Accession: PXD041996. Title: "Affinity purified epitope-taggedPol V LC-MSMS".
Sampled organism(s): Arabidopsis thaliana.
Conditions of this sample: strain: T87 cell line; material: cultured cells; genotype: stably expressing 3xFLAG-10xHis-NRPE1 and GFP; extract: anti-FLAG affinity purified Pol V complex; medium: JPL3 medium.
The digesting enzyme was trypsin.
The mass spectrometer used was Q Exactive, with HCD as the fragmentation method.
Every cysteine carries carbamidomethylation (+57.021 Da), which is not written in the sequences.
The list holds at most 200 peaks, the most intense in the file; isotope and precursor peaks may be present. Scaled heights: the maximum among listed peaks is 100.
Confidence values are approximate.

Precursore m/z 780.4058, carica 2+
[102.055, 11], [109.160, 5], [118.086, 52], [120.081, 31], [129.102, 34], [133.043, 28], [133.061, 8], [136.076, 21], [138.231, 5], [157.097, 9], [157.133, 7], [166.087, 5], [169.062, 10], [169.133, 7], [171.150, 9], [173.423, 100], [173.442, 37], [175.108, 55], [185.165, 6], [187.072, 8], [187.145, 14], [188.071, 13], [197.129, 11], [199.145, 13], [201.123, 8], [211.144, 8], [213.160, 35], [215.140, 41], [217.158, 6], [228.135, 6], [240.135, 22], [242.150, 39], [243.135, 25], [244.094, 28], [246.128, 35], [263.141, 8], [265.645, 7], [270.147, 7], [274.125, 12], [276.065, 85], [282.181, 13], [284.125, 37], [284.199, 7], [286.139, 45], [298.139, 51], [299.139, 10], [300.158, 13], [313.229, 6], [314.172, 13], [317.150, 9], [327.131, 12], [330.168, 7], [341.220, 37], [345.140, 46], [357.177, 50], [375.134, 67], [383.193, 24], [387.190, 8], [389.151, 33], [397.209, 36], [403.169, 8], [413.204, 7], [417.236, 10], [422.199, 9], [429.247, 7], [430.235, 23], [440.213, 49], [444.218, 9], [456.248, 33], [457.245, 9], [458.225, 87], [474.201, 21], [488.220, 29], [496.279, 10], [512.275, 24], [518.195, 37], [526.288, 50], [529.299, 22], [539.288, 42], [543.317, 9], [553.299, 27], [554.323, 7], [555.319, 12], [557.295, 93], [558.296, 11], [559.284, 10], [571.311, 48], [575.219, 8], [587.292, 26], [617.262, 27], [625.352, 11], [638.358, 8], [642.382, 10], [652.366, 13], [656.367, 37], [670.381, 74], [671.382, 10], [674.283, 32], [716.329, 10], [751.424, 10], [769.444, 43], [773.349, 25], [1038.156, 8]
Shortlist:
1. ITDGALVVVDCIEGV: 99%
Modified residues: only the fixed ones; Calculated mass: 1558.7913 Da; Mass error: +3.7 ppm; Matched intensity: 47%; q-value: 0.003; Measured neutral mass: 1558.797 Da; Residues whose order the peaks leave open: I1-T2, V9-C11, I12-E13
Peak assignments: 118.09: y1, 175.11: y2, 417.24: y4, 215.14: b2, 330.17: b3, 387.19: b4, 458.23: b5, 571.31: b6, 670.38: b7, 769.44: b8, 157.10: y2-H2O, 286.14: y3-H2O, 674.28: y6-H2O, 773.35: y7-H2O, 197.13: b2-H2O, 440.21: b5-H2O, 553.30: b6-H2O, 652.37: b7-H2O, 187.15: a2, 543.32: a6, 642.38: a7, 242.15: GAL internal, 244.09: DGA internal, 284.20: ALV internal, 300.16: IEG internal, 314.17: VVD internal, 341.22: GALV internal, 345.14: TDGA internal, 357.18: DGAL internal, 375.13: VDC internal, 389.15: DCI internal, 403.17: CIE internal, 474.20: VVDC internal, 488.22: VDCI internal, 518.20: DCIE internal, 102.06: imm(E), 133.04: imm(C(cam)), 671.38: b7+i